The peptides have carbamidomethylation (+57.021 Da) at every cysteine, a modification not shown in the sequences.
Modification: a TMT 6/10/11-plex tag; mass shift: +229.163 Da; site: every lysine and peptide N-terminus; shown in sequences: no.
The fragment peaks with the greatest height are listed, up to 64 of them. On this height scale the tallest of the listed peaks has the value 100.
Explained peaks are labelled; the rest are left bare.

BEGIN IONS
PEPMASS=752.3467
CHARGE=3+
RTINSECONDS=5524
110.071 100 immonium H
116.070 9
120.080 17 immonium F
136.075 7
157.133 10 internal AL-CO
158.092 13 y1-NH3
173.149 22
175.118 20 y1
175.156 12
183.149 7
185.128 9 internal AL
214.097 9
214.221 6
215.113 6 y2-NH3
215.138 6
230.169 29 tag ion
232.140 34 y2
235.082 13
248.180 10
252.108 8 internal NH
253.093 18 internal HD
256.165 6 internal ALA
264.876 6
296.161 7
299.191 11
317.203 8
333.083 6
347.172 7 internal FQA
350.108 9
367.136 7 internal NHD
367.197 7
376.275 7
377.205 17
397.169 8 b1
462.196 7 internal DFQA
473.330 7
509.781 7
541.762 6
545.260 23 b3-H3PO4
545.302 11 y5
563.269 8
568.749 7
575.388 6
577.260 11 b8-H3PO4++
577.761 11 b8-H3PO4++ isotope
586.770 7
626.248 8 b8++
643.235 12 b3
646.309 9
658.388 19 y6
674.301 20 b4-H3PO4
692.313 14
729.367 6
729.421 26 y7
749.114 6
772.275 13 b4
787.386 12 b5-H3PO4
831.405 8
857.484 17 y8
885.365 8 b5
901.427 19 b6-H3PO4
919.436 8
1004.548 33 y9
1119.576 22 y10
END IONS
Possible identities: {"S[Phospho]MDELNHDFQALALEGR": "firm"}
Modifications: phosphorylation on S1 | Elemental formula: C90[13C]4H149N25[15N]O34PS | Calculated monoisotopic mass: 2254.0292 Da | Backbone bonds with an ion: 12 of 16 | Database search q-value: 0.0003 | Protein match: Pumilio homolog 1 (PUM1, Q14671) | Protein positions: 124-140 | Protein's organism: Homo sapiens | Precursor neutral mass: 2254.018 Da

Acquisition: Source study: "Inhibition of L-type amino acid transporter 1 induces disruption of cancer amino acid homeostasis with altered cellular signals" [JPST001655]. Taxon: Homo sapiens. Recorded for this sample: material: biliary tract cancer cells; strain: KKU-100; time: 15 min; extract: Fe(III)-IMAC phosphopeptide enrichment. Proteins were cut into peptides with trypsin. MS instrument: Q Exactive.